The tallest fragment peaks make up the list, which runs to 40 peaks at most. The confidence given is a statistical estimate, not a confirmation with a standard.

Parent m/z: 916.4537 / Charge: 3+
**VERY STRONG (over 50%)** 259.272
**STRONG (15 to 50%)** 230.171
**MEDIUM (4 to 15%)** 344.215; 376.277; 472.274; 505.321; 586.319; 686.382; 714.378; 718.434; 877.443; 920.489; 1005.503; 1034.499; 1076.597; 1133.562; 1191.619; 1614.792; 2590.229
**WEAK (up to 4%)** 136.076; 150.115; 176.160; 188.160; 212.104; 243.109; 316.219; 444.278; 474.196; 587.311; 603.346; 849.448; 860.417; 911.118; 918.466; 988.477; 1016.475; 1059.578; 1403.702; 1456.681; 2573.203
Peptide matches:
  (+229.16)-NQNQYQQPNPDDRSDNVEK(+229.16) - 99%
Elemental formula: C108[13C]8H181N33[15N]2O42
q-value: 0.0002
Protein match: Small, acid-soluble spore protein Tlp (tlp, Q45060)
Taxon: Bacillus subtilis
Precursor neutral mass: 2746.339 Da
Annotation: 376.277 -> y1 | 505.321 -> y2 | 718.434 -> y4 | 920.489 -> y6 | 1076.597 -> y7 | 1191.619 -> y8 | 1403.702 -> y10 | 1614.792 -> y12 | 344.215 -> b1 | 472.274 -> b2 | 586.319 -> b3 | 714.378 -> b4 | 877.443 -> b5 | 1005.503 -> b6 | 1133.562 -> b7 | 1059.578 -> y7-NH3 | 587.311 -> y8-H2O 2+ | 860.417 -> b5-NH3 | 988.477 -> b6-NH3 | 316.219 -> a1 | 444.278 -> a2 | 686.382 -> a4 | 849.448 -> a5 | 212.104 -> int. PN | 243.109 -> int. QN | 474.196 -> int. DDRS | 136.076 -> immonium Y | 230.171 -> intact tag

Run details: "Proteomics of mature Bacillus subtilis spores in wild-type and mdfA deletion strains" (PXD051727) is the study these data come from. organism=Bacillus subtilis PY79. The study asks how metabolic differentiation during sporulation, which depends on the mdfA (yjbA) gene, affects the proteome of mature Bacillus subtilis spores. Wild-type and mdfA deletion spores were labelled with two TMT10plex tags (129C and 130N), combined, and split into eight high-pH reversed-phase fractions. Sample conditions: strain: PY79; material: mature spores; extract: high pH reversed-phase peptide fraction; fraction: 1. Peptides were generated by digestion with trypsin. Acquisition instrument: Orbitrap Fusion.